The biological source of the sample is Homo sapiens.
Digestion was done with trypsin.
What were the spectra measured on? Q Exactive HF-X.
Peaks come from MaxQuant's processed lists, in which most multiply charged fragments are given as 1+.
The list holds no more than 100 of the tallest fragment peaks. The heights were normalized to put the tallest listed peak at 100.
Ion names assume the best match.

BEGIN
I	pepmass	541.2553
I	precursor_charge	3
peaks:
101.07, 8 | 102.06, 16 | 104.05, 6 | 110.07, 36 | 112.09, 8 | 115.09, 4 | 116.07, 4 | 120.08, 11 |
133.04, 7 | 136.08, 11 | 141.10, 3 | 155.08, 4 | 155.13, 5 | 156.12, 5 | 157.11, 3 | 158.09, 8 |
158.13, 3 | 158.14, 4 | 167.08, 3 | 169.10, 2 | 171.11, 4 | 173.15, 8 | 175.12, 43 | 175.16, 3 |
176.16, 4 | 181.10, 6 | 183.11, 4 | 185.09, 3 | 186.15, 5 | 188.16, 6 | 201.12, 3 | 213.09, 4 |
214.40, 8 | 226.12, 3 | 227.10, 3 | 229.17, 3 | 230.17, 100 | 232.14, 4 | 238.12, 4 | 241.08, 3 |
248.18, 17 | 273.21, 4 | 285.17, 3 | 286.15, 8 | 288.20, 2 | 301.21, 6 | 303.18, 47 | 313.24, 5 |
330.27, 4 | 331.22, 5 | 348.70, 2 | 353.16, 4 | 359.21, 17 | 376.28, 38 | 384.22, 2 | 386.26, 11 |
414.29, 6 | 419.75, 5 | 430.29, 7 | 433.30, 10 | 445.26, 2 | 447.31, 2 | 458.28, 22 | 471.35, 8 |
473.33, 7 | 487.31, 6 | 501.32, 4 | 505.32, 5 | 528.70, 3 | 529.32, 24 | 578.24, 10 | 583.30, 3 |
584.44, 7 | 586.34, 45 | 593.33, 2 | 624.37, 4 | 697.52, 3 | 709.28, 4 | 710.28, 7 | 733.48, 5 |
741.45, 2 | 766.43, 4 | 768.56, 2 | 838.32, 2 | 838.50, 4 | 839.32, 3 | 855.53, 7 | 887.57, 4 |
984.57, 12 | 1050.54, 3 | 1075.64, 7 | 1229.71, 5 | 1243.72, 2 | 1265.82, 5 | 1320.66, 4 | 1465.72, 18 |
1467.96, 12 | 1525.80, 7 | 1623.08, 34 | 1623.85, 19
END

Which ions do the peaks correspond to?
175.12 y1, 303.18 y2, 578.24 y4, 709.28 y5, 838.32 y6, 359.21 b1, 458.28 b2, 529.32 b3, 586.34 b4, 157.11 y1-18, 158.09 y1-17, 285.17 y2-18, 286.15 y2-17, 766.43 b6-18, 331.22 a1, 430.29 a2, 501.32 a3, 226.12 int AGP, 101.07 imm(Q), 102.06 imm(E), 104.05 imm(M), 112.09 imm(R-17), 133.04 imm(C(cam)), 230.17 tag ion

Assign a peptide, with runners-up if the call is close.
#1 (tmt)-EVAGPTEMC(cam)DQR - very strong, 99%

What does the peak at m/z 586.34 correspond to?
The peak at m/z 586.34 is b4: the first 4 residues (EVAG), charge 1+.

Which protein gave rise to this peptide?
Utrophin (UTRN, P46939), residues 2978 to 2989.